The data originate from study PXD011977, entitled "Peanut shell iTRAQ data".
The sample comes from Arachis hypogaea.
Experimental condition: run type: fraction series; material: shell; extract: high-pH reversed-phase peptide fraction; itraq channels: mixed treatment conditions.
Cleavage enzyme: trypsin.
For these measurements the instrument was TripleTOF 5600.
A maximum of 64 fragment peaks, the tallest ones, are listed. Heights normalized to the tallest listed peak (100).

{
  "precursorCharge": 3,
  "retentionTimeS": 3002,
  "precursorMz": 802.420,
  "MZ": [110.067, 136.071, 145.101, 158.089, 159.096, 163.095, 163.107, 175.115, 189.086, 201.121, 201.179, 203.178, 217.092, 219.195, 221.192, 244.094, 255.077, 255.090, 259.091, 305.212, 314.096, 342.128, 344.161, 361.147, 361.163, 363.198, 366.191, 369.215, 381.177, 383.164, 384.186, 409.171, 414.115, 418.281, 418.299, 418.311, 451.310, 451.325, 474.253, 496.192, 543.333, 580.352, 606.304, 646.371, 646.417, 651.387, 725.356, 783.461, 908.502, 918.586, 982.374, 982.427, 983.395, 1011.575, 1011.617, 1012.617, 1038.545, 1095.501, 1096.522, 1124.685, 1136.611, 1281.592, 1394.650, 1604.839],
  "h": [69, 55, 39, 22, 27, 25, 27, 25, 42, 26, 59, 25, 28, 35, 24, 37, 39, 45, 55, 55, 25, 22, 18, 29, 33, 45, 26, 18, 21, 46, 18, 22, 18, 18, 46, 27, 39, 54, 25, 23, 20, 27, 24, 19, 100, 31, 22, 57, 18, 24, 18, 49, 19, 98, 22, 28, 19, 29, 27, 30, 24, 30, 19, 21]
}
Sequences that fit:
- (itraq8)-IVEHIDLWLSEC(cam)QDTSR [probable]
Elemental formula: C97[13C]7H165N28[15N]O34S; Monoisotopic mass: 2404.2000 Da; Share of listed intensity explained: 21%; Cleavages seen: 6 of 16; Protein: Serine protease (Ahy_B05g079241, A0A444Z9A2); Protein positions: 498-514; Protein's organism: Arachis hypogaea; Order taken from the database: V2-E3, I5-D6, L7-L9, S10-D14, T15-R17
Fragment matches: 646.42 b3, 1011.58 b6, 783.46 b4, 305.21 tag ion, 418.30 b1, 363.20 y3, 1394.65 y11, 982.37 y8